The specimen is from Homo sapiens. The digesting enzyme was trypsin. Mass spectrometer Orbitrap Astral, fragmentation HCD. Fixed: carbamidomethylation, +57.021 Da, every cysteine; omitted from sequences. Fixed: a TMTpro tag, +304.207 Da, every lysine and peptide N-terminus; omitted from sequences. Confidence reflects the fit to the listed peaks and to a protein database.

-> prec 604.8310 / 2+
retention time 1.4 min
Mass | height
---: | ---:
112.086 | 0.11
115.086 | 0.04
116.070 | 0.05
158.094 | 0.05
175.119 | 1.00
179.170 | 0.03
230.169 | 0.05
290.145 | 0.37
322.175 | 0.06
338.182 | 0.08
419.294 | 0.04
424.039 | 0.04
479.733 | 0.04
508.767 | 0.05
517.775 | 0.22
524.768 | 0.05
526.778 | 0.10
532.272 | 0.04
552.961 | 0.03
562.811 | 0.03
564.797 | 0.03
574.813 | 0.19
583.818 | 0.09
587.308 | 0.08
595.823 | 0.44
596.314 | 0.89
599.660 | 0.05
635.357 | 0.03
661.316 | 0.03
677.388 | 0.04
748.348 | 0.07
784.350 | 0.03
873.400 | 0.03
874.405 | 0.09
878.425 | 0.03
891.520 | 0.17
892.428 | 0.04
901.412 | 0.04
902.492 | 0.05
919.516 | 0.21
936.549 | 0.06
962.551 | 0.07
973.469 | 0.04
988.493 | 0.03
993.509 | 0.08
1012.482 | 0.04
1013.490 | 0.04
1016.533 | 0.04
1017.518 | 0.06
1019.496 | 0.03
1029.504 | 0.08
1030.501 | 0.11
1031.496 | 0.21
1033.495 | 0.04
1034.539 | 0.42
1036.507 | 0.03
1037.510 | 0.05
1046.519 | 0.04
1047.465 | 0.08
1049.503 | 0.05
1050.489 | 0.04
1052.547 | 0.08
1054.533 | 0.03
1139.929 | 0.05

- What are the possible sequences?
  1) RSELEDR, high, 95%

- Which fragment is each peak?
  m/z 112.09: imm. R-NH3
m/z 158.09: y1-NH3
m/z 175.12: y1
m/z 290.15: y2
m/z 508.77: b6-H2O++
m/z 517.78: b6++
m/z 532.27: y4
m/z 595.82: precursor-H2O++
m/z 596.31: precursor-NH3++
m/z 661.32: y5
m/z 677.39: b3
m/z 748.35: y6
m/z 891.52: a5
m/z 902.49: b5-NH3
m/z 919.52: b5
m/z 1016.53: b6-H2O
m/z 1017.52: b6-NH3
m/z 1034.54: b6

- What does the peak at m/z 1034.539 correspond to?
  The identity of the m/z 1034.539 peak is b6: the first 6 residues (RSELED), charge 1+.

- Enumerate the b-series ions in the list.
  b3, b5 and b6.

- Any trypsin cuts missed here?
  Yes: after R1 (1 in all).